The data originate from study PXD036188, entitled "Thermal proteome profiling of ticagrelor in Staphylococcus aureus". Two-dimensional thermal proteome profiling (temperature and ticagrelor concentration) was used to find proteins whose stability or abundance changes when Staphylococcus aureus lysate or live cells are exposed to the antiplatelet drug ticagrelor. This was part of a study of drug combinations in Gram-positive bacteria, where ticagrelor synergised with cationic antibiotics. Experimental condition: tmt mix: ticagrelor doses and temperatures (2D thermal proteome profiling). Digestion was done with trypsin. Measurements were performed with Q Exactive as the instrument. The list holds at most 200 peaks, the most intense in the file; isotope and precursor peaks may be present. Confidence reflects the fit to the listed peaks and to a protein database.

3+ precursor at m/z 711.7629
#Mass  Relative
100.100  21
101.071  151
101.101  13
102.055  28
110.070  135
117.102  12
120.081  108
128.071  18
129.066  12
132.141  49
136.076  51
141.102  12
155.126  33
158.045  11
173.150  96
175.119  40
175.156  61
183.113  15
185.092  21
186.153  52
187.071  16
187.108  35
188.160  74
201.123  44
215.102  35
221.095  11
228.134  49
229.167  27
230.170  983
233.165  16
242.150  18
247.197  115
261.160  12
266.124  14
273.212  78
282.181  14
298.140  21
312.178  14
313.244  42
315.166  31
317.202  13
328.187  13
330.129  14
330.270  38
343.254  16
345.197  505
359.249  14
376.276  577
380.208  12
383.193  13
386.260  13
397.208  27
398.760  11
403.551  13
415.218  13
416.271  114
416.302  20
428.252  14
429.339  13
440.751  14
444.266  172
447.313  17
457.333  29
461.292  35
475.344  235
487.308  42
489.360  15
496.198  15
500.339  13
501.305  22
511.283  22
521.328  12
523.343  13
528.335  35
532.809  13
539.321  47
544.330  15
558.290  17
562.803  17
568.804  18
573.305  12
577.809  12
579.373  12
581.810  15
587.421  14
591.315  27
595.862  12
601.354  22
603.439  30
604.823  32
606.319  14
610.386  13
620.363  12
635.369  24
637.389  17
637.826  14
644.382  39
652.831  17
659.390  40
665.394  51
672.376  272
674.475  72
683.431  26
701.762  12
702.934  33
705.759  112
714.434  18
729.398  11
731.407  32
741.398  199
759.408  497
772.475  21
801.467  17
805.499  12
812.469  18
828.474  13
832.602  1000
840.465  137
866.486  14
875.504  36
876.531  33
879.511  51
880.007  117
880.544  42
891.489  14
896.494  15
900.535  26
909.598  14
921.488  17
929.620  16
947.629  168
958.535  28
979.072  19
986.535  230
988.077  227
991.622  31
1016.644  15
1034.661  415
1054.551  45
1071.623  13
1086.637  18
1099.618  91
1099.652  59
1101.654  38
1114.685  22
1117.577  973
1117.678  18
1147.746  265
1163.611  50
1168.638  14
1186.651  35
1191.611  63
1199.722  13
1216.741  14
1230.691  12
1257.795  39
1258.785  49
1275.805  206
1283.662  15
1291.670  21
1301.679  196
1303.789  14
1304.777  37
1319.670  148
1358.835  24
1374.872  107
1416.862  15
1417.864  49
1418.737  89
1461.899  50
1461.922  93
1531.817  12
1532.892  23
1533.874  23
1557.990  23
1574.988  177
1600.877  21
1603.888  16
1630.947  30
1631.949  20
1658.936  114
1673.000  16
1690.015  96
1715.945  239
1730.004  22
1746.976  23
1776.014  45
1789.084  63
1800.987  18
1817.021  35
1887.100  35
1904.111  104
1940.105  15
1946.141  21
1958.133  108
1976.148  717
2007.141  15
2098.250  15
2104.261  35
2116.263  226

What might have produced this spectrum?
[+229.1629]-DVDLSVQLSDK[+229.1629]VK[+229.1629], probability 99%

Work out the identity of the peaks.
- 101.071: Imm-Q
- 183.113: int LS-18
- 187.108: int SV
- 201.123: int LS
- 215.102: int VD
- 228.134: int VQ
- 230.170: intact tag
- 242.150: int QL
- 315.166: int SVQ
- 317.202: a(1)
- 328.187: int VDL
- 345.197: b(1)
- 359.249: y(1)-17
- 376.276: y(1)
- 415.218: int VDLS
- 416.271: a(2)
- 428.252: int LSVQ
- 444.266: b(2)
- 457.333: y(2)-18
- 475.344: y(2)
- 644.382: a(4)
- 659.390: int SDK[+229.1629]V
- 672.376: b(4)
- 705.759: prec-18^3+
- 741.398: b(5)-18
- 759.408: b(5)
- 832.602: y(3)
- 840.465: b(6)-18
- 879.511: b(12)^2+
- 929.620: y(4)-18
- 947.629: y(4)
- 958.535: a(7)
- 986.535: b(7)
- 1016.644: y(5)-18
- 1034.661: y(5)
- 1071.623: a(8)
- 1099.618: b(8)
- 1147.746: y(6)
- 1168.638: b(9)-18
- 1186.651: b(9)
- 1257.795: y(7)-18
- 1258.785: y(7)-17
- 1275.805: y(7)
- 1283.662: b(10)-18
- 1301.679: b(10)
- 1374.872: y(8)
- 1461.899: y(9)
- 1574.988: y(10)
- 1630.947: a(11)
- 1631.949: a(11) iso1
- 1658.936: b(11)
- 1673.000: y(11)-17
- 1690.015: y(11)
- 1789.084: y(12)

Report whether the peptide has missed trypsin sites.
The missed-cleavage count is 1, with no cut after K11.

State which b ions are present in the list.
b1, b2, b4, b5, b7, b8, b9, b10, b11 and b12.

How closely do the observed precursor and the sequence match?
The mass error is +0.4 ppm, as the calculated m/z is 711.7626.

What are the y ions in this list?
y1, y2, y3, y4, y5, y6, y7, y8, y9, y10, y11 and y12.